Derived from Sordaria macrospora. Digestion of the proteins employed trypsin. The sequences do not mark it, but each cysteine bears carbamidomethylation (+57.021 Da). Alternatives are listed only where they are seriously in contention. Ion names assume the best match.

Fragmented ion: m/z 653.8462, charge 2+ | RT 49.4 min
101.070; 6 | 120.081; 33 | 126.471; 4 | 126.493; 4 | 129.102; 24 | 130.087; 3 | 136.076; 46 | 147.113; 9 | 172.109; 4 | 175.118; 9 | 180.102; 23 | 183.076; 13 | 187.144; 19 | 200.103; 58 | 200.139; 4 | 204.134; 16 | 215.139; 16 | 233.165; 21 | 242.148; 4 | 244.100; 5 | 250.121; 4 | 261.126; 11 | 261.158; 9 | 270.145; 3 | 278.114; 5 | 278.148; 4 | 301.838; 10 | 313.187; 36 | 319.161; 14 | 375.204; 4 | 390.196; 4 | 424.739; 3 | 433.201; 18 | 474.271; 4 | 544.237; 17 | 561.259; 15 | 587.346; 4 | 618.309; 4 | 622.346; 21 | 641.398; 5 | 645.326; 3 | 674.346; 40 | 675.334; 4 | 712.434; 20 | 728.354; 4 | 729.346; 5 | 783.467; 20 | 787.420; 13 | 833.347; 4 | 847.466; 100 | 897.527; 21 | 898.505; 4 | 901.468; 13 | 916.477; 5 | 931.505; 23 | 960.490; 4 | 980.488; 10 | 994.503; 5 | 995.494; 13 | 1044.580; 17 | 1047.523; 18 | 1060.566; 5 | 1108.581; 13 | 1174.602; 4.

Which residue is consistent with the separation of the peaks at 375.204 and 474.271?
The step is 99.067; valine (V) has residue mass 99.068 and matches it.

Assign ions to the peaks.
y1 175.118 | y3 375.204 | y4 474.271 | y5 587.346 | y7 847.466 | y8 994.503 | b2 200.103 | b3 313.187 | b2-17 183.076 | a2 172.109 | precursor-17^2 645.326 | Q immonium 101.070 | Y immonium 136.076

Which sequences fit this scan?
1. AQLM[+15.9949]PYLVAER, 99%

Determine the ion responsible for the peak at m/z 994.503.
You are looking at y8 at m/z 994.503, which corresponds to the last 8 residues (MPYLVAER), charge 1+.

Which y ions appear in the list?
y1, y3, y4, y5, y7 and y8.

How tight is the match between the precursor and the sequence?
Error +2.1 ppm vs. calculated m/z 653.8448.